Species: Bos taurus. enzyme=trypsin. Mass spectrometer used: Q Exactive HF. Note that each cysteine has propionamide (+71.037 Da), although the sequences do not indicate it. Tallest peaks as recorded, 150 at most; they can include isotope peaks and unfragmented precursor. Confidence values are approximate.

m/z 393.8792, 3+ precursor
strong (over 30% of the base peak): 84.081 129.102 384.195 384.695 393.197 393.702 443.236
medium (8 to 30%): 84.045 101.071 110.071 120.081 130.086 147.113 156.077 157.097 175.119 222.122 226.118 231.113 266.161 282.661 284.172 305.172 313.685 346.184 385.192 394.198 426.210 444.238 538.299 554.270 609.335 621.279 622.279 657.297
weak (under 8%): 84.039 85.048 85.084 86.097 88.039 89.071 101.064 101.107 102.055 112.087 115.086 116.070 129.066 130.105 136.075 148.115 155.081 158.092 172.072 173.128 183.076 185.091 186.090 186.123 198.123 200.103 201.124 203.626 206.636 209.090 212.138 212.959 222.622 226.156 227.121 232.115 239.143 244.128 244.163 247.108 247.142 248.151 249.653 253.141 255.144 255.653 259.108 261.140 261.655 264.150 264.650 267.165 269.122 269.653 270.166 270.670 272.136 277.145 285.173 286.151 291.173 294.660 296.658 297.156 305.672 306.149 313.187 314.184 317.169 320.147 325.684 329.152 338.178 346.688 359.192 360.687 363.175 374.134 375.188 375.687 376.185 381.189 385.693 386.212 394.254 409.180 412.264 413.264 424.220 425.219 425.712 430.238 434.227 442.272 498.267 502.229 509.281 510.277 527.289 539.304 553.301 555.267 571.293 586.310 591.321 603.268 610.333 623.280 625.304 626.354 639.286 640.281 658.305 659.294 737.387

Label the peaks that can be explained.
ion	m/z
y1	175.119
y3	346.184
y4	443.236
y4^2+	222.122
y5	571.293
y5^2+	286.151
y8^2+	434.227
y9^2+	498.267
b2	185.091
b3	313.187
b3^2+	157.097
b5	538.299
b5^2+	269.653
b6	609.335
b6^2+	305.172
b7	737.387
y1-17	158.092
y2-17	272.136
y4-17	426.210
y5-17	554.270
y6-17	625.304
y8-17^2+	425.712
b5-17^2+	261.140
b6-18	591.321
b6-17^2+	296.658
b7-17^2+	360.687
int. PGN	269.122
int. PQA	297.156
Imm-Q-17	84.045
Imm-K-17	84.081
Imm-Q	101.071
Imm-K	101.107
Imm-R-17	112.087
Imm-Q-17 13C	85.048
Imm-K-17 13C	85.084
y4^2+ 13C	222.622
b6^2+ 13C	305.672
y4 13C	444.238
b5 13C	539.304
b6 13C	610.333

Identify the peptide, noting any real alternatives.
SPKPQAQPGNR, probability 99%

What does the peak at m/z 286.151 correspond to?
The identity of the m/z 286.151 peak is y5^2+: the last 5 residues (QPGNR), charge 2+.

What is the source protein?
Ferrochelatase, mitochondrial (FECH, P22600), residues 48 to 58.

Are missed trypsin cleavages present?
None present.

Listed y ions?
y1, y3, y4, y5, y8 and y9.